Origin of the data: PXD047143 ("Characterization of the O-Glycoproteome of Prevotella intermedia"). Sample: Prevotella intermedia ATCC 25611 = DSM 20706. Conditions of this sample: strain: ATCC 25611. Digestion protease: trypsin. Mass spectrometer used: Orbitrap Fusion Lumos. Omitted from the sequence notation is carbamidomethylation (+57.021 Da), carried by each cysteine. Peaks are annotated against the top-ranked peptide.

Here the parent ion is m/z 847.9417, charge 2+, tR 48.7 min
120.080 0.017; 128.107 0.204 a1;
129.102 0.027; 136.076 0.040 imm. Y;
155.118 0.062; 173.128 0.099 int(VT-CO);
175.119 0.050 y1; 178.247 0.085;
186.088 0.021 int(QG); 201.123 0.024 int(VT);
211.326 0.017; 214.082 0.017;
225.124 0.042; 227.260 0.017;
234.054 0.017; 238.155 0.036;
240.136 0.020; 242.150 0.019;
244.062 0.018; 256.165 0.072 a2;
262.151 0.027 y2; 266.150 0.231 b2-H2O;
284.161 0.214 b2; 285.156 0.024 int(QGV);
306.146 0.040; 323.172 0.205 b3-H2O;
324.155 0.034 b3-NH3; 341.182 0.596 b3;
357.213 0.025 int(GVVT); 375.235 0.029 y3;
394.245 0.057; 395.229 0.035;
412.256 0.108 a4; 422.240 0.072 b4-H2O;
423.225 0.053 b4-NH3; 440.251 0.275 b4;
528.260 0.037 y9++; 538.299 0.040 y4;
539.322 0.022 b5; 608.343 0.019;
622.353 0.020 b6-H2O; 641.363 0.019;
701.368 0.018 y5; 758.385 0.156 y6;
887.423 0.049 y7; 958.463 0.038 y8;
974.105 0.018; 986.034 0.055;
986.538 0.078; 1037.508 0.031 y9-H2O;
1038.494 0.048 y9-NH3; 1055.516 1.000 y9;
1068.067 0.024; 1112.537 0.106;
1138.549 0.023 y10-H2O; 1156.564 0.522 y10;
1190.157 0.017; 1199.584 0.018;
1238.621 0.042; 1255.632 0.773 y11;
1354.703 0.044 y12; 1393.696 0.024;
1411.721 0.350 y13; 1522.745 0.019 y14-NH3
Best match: [+42.0106]-LQGVVTPAEGYYLSR - fair